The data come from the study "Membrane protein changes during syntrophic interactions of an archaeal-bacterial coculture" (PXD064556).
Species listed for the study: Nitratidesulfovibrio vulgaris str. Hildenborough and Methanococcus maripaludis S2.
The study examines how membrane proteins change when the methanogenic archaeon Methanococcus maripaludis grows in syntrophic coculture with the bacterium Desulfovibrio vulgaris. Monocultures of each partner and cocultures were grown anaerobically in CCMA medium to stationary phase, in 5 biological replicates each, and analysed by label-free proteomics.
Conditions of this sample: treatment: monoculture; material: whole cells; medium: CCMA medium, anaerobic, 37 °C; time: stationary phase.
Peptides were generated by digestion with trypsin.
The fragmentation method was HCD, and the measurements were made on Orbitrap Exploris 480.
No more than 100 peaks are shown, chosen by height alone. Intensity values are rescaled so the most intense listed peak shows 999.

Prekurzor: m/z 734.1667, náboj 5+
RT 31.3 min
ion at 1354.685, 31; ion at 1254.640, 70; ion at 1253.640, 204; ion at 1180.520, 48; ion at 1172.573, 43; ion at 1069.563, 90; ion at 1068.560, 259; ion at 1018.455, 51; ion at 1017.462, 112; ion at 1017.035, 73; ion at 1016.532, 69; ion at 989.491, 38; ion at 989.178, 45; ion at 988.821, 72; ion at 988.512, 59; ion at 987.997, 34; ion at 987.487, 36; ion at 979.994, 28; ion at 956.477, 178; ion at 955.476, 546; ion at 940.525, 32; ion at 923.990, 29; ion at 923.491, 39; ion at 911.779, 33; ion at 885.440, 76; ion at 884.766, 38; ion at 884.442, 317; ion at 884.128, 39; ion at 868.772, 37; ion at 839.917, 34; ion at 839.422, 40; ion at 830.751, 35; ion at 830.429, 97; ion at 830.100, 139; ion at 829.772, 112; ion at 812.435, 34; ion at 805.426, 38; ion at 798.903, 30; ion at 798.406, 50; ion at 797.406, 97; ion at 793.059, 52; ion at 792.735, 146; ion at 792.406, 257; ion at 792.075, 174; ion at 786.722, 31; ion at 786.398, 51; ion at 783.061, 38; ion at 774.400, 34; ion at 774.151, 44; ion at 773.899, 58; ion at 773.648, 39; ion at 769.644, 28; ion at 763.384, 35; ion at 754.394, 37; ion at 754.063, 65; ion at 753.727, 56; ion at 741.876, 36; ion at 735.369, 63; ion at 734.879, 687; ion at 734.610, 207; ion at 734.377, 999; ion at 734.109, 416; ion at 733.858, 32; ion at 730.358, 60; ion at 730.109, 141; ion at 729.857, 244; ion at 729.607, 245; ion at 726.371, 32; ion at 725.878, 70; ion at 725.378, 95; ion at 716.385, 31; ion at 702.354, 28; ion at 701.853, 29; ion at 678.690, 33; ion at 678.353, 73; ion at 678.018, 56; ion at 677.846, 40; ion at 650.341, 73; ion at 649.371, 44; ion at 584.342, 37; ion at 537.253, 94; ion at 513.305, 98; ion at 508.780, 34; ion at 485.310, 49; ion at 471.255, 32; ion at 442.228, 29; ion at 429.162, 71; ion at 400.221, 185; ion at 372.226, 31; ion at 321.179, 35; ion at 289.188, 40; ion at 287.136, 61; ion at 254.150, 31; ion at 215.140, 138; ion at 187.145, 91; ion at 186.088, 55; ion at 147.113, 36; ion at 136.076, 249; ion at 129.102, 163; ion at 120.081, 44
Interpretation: [-17.0265]-QTTDFKPSEYLDNIGEHVVGHNYVKYPYNKK (prob. 0.99)
Calculated monoisotopic mass: 3665.7791 Da
Cleavages seen: 13 of 30
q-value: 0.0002
Taxon: Methanococcus maripaludis
Measured neutral mass: 3665.797 Da
Order not shown by the fragments: Q1-D4, F5-K6, P7-E9, N13-I14, G15-E16, H17-V18, V19-V24, P27-K30
Marked peaks:
y20^3+i	792.406
Y immonium	136.076
y20^3	792.075
y1-H2O	129.102
y20^3+2i	792.735
y21^3+i	830.100
y21^3	829.772
b9	1017.462
y21^3+2i	830.429
y10-NH3^2	650.341
y17^2+i	1017.035
y17^3+i	678.353
b4	429.162
y17^2	1016.532
y19^3+i	754.063
y25^3	988.512
y17^3	678.018
y19^3	753.727
b10	1180.520
y5	649.371
F immonium	120.081
y22^3	884.128
y15^2	923.491
y13^2	805.426
y19^3+2i	754.394
y1	147.113
y6	812.435
y17^3+2i	678.690
y7	940.525
y3-NH3	372.226
y15^2+i	923.990
KPSE internal	442.228
Probable second peptide in the scan: LTGQIASFISESSK, 2+, precursor 734.39. Ions: b2 215.140, y3 321.179, b4 400.221, b5 513.305, y5 537.253, b6 584.342, y7 797.406, y8 884.442, y9 955.476, y10 1068.560, y12 1253.640, y13 1354.685